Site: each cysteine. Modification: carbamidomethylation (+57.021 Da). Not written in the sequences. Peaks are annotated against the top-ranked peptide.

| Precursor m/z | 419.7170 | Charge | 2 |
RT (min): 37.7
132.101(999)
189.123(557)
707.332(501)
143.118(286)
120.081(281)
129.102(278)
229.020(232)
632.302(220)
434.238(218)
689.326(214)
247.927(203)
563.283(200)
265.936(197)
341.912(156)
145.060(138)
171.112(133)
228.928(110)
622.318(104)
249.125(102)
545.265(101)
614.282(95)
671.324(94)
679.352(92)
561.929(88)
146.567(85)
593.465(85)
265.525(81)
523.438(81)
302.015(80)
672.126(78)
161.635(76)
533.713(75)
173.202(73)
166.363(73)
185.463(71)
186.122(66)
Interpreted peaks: y1 = 132.101; y2 = 189.123; b2 = 186.122; b4 = 434.238; b5 = 563.283; b7 = 707.332; y2-H2O = 171.112; b5-H2O = 545.265; b6-H2O = 632.302; b7-H2O = 689.326; internal SG = 145.060; imm. F = 120.081
Proposed sequence: KGTFESGL (prob. 99%)
Molecular formula: C37H59N9O13 | Explained intensity: 56% | Bond coverage: 5 of 7 | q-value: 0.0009 | From protein: Succinate--CoA ligase [ADP-forming] subunit beta, mitochondrial (SUCLA2, Q9P2R7) | Location: 108-115 | Species: Homo sapiens | Precursor neutral mass: 837.419 Da | Residues whose order the peaks leave open: K1-G2, T3-F4

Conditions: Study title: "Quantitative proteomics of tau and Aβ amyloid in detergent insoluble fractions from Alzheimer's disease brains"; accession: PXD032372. Organism of origin: Homo sapiens. Digestion of the proteins employed Lys-N. Spectra from Orbitrap Eclipse, fragmentation method HCD.